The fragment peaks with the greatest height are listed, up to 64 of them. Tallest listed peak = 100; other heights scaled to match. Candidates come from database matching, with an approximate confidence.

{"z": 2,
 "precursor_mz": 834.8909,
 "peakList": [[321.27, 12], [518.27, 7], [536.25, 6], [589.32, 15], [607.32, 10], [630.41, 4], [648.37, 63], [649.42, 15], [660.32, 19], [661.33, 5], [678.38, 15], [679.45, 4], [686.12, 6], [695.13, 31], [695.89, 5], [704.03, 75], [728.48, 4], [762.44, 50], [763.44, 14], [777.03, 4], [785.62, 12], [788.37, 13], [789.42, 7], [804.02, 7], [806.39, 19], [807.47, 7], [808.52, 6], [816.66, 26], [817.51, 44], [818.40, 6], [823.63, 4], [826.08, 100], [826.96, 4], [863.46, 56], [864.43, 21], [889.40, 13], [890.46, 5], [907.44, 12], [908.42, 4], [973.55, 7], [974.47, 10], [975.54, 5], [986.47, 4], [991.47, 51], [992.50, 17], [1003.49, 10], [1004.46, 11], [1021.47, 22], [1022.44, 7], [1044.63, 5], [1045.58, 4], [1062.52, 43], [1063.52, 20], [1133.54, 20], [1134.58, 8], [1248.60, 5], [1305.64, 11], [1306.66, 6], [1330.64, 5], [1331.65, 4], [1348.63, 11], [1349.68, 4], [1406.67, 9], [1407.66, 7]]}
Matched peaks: y3 at 321.27, y6 at 648.37, y7 at 762.44, y8 at 863.46, y9 at 991.47, y10 at 1062.52, y11 at 1133.54, y12 at 1248.60, y13 at 1305.64, y14 at 1406.67, y14(2+) at 704.03, y15(2+) at 785.62, b5 at 536.25, b6 at 607.32, b7 at 678.38, b8 at 806.39, b9 at 907.44, b10 at 1021.47, b13 at 1348.63, y6-H2O at 630.41, y9-H2O at 973.55, y9-NH3 at 974.47, y10-H2O at 1044.63, b5-H2O at 518.27, b6-H2O at 589.32, b7-H2O at 660.32, b8-H2O at 788.37, b9-H2O at 889.40, b10-H2O at 1003.49, b10-NH3 at 1004.46, b13-H2O at 1330.64, precursor-H2O(2+) at 826.08, y6 13C at 649.42, b7 13C at 679.45, y7 13C at 763.44, b8 13C at 807.47, y8 13C at 864.43, b9 13C at 908.42, y9-NH3 13C at 975.54, y9 13C at 992.50, b10 13C at 1022.44, y10 13C at 1063.52, y11 13C at 1134.58, y13 13C at 1306.66, b13 13C at 1349.68
Top hit: VYTGDAAQTNPTESSK
How sure: 99%
Molecular formula: C69H109N19O29
Theoretical neutral mass: 1667.7639 Da
Error: +2.0 ppm
Share of listed intensity explained: 82%
Backbone bonds with an ion: 11 of 15
Measured neutral mass: 1667.767 Da
Residues the ladder does not order: P11-E13, S14-K16

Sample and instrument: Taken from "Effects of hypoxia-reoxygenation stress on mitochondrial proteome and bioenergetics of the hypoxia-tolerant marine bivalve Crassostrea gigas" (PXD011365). Species of origin: Magallana gigas. Sample conditions: material: gill mitochondria; extract: phosphoprotein-enriched mitochondrial proteins. Digestion enzyme: trypsin. Fragments were measured at unit resolution, so match them within 0.5 m/z.